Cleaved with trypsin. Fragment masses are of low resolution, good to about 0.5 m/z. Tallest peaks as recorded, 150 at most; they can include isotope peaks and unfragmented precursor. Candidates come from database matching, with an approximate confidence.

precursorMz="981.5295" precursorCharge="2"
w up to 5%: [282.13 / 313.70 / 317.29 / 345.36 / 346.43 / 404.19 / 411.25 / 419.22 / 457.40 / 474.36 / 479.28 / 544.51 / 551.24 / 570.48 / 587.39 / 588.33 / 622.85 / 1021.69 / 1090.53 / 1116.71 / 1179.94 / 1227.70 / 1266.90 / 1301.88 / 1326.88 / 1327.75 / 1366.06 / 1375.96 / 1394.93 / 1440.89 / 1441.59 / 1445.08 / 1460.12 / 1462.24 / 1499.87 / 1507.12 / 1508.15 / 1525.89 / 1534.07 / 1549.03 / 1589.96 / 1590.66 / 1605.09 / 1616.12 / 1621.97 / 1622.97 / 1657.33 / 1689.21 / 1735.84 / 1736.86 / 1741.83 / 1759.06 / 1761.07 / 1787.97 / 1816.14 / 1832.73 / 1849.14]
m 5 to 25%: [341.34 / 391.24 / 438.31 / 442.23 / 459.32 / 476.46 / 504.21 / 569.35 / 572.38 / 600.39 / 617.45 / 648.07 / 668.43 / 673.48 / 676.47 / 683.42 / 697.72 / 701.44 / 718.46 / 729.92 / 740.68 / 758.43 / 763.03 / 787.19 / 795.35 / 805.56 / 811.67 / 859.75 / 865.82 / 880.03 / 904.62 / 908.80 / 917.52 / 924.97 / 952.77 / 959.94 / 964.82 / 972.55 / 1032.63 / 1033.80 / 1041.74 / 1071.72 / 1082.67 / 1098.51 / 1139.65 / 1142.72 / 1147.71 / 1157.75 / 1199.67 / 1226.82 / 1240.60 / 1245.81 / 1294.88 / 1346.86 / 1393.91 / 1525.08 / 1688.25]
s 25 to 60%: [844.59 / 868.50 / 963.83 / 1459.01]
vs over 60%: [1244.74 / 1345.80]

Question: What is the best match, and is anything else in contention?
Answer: LLNYITPDKVHVMYAGK, near certain, 99%

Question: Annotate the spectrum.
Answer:
y4: 438.31
y5: 569.35
y6: 668.43
y7: 805.56
y8: 904.62
y9: 1032.63
y10: 1147.71
y11: 1244.74
y11^2: 622.85
y12: 1345.80
y12^2: 673.48
y13: 1459.01
y13^2: 729.92
y14: 1621.97
y14^2: 811.67
y15^2: 868.50
y16^2: 924.97
b3: 341.34
b5: 617.45
b6: 718.46
b10: 1157.75
b11: 1294.88
b11^2: 648.07
b12: 1393.91
b13^2: 763.03
b14^2: 844.59
b15: 1759.06
b15^2: 880.03
b16^2: 908.80
y11-H2O: 1226.82
y12-H2O: 1327.75
y13-H2O: 1440.89
y15-H2O^2: 859.75
b5-NH3: 600.39
b6-NH3: 701.44
b9-NH3: 1041.74
b10-H2O: 1139.65
b12-H2O: 1375.96
a4: 476.46
a11: 1266.90
precursor-H2O^2: 972.55
y5 M+1: 570.48
y9 M+1: 1033.80
y11 M+1: 1245.81
y12 M+1: 1346.86
b12 M+1: 1394.93
y13 M+1: 1460.12
y14 M+1: 1622.97

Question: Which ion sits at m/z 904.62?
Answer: The peak at m/z 904.62 is y8: the last 8 residues (VHVMYAGK), charge 1+.

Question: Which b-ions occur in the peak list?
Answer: b3, b5, b6, b10, b11, b12, b13, b14, b15 and b16.

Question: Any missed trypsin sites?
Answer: Cleavage did not occur after K9; the total is 1.